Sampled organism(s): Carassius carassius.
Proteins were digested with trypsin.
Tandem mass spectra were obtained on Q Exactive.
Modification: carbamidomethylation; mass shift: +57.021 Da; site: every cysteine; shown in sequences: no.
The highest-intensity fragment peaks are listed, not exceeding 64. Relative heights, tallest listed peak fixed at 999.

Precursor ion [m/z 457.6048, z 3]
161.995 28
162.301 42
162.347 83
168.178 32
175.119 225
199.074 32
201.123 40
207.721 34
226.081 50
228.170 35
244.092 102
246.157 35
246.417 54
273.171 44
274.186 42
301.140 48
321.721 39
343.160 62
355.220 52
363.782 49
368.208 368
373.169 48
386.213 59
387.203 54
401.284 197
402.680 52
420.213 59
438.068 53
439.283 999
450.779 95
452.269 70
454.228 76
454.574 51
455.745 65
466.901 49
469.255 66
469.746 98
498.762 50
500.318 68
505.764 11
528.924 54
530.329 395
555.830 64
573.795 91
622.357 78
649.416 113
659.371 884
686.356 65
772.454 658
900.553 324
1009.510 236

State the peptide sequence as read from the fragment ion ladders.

The precursor's neutral mass is 1369.793 Da, given m/z 457.6048 and charge 3+.

Reading the y ions from the C-terminus, with water plus a proton (19.018) as the start:
y1 175.119: +156.101 = R
y3 401.284: +226.165 = tentatively L/I + L/I
y4 530.329: +129.045 = E
y5 659.371: +129.042 = E
y6 772.454: +113.083 = L/I
y7 900.553: +128.099 = K
Going from the last y ion to the whole peptide (MH+): 470.25 = an unresolved gap

These steps get as far as [470.25]KLEE[226.165]R, leaving the gaps open. Any L could be I.

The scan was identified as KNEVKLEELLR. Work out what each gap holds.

KNEV weighs 470.249, for the gap of 470.25.
LL weighs 226.168, for the gap of 226.165.
Total: 1369.793 Da calculated, 1369.793 Da from the precursor.

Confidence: 99%
Fragment assignments: 175.119 = y1 | 226.081 = int NE-H2O | 228.170 = int VK | 244.092 = int NE | 343.160 = int NEV | 401.284 = y3 | 450.779 = y7(2+) | 454.228 = b4-NH3 | 500.318 = y8(2+) | 530.329 = y4 | 555.830 = y9-H2O(2+) | 659.371 = y5 | 772.454 = y6 | 900.553 = y7